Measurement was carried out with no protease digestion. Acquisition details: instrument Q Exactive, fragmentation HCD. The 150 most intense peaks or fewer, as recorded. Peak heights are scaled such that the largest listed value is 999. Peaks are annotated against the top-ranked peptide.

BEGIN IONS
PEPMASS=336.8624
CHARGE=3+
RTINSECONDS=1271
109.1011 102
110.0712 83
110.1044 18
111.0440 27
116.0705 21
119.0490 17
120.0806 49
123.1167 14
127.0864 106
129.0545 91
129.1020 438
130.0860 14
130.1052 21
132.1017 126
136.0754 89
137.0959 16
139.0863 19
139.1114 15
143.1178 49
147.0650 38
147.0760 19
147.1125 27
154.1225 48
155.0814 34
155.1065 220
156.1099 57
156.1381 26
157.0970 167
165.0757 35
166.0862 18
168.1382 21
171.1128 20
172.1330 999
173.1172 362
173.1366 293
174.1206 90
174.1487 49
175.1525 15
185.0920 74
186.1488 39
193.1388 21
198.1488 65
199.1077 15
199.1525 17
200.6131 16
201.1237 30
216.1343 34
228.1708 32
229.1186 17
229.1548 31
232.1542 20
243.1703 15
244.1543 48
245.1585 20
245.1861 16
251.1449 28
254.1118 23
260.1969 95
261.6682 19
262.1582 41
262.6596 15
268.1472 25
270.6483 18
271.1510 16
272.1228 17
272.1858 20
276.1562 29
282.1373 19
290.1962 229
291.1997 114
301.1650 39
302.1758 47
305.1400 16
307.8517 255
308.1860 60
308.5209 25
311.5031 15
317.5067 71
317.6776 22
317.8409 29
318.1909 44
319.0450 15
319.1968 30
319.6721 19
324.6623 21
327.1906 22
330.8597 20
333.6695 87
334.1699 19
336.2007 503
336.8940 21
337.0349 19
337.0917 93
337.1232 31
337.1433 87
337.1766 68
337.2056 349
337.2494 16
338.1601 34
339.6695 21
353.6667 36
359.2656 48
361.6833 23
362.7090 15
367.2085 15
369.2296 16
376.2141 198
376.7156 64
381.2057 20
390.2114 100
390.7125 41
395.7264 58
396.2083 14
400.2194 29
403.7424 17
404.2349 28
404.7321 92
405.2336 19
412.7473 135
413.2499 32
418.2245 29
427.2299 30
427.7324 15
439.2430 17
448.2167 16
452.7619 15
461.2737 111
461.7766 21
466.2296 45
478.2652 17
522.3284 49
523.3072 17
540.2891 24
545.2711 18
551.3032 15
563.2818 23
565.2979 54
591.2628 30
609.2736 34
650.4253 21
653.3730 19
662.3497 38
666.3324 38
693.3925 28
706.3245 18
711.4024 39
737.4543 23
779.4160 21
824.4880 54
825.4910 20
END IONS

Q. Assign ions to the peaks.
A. 132.1017 y1, 136.0754 immonium Y, 157.0970 a2, 185.0920 b2, 243.1703 y2-NH3, 254.1118 b3-H2O, 260.1969 y2, 261.6682 y4^2, 272.1228 b3, 307.8517 y8^3, 308.1860 y8^3 13C, 308.5209 y8^3 13C2, 330.8597 precursor-H2O^3, 359.2656 y3, 369.2296 y6^2, 403.7424 y7-H2O^2, 404.2349 y7-NH3^2, 412.7473 y7^2, 413.2499 y7^2 13C, 439.2430 b8^2, 452.7619 y8-NH3^2, 461.2737 y8^2, 461.7766 y8^2 13C, 522.3284 y4, 650.4253 y5, 737.4543 y6, 824.4880 y7, 825.4910 y7 13C

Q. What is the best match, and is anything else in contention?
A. {"SPSSKYVKL": "99%"}